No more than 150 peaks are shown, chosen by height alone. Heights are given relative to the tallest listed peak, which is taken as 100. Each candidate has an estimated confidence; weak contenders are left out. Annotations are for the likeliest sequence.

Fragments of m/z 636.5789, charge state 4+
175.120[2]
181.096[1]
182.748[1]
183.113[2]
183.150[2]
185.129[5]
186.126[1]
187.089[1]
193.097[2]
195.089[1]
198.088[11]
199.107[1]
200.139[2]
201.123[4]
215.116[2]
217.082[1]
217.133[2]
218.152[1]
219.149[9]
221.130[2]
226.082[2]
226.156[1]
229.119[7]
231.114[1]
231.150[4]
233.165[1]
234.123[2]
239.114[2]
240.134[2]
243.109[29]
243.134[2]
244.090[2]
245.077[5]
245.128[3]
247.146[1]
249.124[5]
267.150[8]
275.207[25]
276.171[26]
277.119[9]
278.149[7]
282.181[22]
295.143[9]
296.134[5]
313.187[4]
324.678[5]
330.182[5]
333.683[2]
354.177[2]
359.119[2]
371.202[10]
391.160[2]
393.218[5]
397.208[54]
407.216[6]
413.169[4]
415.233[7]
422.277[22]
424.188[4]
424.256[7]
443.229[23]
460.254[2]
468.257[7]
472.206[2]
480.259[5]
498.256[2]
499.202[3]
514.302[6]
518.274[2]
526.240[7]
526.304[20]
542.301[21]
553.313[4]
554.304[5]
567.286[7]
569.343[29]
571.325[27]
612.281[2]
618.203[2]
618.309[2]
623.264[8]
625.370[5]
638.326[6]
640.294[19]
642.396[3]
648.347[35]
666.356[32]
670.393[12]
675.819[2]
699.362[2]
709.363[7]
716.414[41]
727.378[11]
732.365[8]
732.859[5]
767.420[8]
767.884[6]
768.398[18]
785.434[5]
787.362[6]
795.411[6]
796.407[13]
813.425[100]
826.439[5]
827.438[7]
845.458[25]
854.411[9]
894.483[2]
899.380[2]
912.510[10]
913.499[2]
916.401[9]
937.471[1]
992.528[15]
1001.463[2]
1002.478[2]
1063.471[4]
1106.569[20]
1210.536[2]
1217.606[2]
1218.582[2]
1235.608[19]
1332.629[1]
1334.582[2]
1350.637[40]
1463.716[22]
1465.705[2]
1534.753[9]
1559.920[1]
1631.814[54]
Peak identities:
275.207	y2 +KK
422.277	y3 +F
569.343	y4 +F
716.414	y5 +F
845.458	y6 +E
992.528	y7 +F
1106.569	y8 +N
1235.608	y9 +E
618.309	y9++
1350.637	y10 +D
675.819	y10++
1463.716	y11 +L
732.365	y11++
1534.753	y12 +A
767.884	y12++
1631.814	y13 +P
243.109	b2 +[+57.0215]-GQ
371.202	b3 +K
468.257	b4 +P
666.356	b6 +PT
333.683	b6++
813.425	b7 +F
407.216	b7++
827.438	y6-H2O
1217.606	y9-H2O
1218.582	y9-NH3
1332.629	y10-H2O
226.082	b2-NH3
354.177	b3-NH3
648.347	b6-H2O
324.678	b6-H2O++
795.411	b7-H2O
796.407	b7-NH3
894.483	b8-H2O
215.116	a2
785.434	a7
181.096	internal PT-H2O
185.129	internal AL
199.107	internal PT
201.123	internal LD-CO
217.082	internal DE-CO
219.149	internal FV-CO
221.130	internal TF-CO
226.156	internal KP
229.119	internal LD
231.114	internal TF-H2O
244.090	internal EN
245.077	internal DE
247.146	internal FV
249.124	internal TF
267.150	internal FF-CO
276.171	internal FK
277.119	internal FE
282.181	internal PAL
295.143	internal FF
359.119	internal DEN
391.160	internal ENF
397.208	internal PALD
415.233	internal FVPA
424.188	internal FEF
424.256	internal KPPT
443.229	internal PPTF
472.206	internal LDEN
542.301	internal PPTFV
640.294	internal PALDEN
Sequence: [+57.0215]-GQKPPTFVPALDENFEFFFKK
Certainty: 70%
Runners-up: something else (30%)

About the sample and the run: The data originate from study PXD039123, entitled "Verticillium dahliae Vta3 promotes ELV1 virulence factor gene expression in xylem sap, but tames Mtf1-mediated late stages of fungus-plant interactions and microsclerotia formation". Organism: Verticillium dahliae JR2. Cleaved with trypsin. The instrument in this experiment was Q Exactive HF. Note that fragments of known charge are reported as if singly charged.